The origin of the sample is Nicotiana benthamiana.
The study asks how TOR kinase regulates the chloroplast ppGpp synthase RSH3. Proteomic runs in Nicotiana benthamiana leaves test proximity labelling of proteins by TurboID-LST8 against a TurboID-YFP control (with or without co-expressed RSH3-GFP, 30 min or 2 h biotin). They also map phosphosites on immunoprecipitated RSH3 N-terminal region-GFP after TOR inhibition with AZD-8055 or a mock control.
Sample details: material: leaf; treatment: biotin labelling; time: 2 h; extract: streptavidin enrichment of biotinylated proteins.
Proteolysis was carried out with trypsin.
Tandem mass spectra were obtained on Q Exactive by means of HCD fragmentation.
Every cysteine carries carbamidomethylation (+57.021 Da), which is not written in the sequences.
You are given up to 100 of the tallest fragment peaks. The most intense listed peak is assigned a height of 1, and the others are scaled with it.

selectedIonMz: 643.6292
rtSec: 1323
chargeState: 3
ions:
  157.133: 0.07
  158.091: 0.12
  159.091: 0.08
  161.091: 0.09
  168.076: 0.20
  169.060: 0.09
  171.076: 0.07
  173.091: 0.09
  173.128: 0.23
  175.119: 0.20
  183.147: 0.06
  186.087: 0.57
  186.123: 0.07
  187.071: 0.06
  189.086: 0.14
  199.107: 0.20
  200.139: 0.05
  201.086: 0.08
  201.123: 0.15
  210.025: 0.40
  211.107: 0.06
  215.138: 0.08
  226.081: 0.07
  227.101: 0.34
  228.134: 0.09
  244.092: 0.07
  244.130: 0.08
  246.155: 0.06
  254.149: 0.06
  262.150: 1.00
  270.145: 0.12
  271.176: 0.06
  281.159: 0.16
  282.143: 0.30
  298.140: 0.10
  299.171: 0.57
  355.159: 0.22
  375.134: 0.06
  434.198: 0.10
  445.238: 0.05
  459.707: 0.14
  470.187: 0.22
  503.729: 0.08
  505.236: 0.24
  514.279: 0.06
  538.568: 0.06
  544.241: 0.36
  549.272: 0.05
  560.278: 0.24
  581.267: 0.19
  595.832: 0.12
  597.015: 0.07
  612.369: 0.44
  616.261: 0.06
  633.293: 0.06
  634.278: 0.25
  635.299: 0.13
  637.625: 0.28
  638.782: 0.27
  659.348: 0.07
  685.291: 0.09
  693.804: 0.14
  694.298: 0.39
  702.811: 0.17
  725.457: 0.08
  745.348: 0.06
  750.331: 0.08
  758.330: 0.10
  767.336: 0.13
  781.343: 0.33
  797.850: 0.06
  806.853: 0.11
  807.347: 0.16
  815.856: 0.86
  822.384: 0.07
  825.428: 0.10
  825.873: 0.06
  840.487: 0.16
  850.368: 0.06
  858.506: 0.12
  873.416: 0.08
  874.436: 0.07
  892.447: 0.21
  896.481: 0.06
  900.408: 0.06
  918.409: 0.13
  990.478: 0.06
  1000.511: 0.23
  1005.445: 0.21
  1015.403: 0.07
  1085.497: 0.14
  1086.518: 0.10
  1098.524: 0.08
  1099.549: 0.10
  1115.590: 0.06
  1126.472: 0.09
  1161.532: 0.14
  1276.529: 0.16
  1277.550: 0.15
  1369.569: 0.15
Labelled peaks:
- y1+, 175.119
- y2+, 262.150
- y4+, 434.198
- y5+, 505.236
- y6+, 634.278
- y7+, 781.343
- y8+, 918.409
- y8++, 459.707
- y9+, 1005.445
- y11+, 1161.532
- y11++, 581.267
- y12++, 638.782
- y13++, 702.811
- y14++, 767.336
- y15++, 815.856
- b2+, 186.087
- b3+, 299.171
- y6-H2O+, 616.261
- y8-H2O+, 900.408
- y10-NH3++, 544.241
- y13-H2O++, 693.804
- y13-NH3++, 694.298
- y14-H2O++, 758.330
- y15-H2O++, 806.853
- y15-NH3++, 807.347
- b2-H2O+, 168.076
- b2-NH3+, 169.060
- b3-H2O+, 281.159
- b3-NH3+, 282.143
- b7-H2O+, 750.331
- a2+, 158.091
- a3+, 271.176
- precursor-H2O+++, 637.625
- int. EA-CO, 173.091
- int. PE-CO, 199.107
- int. EA, 201.086
- int. PE, 227.101
- int. QN(+0.98), 244.092
- int. GVS, 244.130
- int. PEQ, 355.159
- int. PEQN(+0.98), 470.187
Candidate sequences:
#1 QGLPEQN(+0.98)GVSHFEAGDSR, 0.98
Formula: C80H121N25O31; Explained intensity: 60%; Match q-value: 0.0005; Precursor neutral mass: 1927.866 Da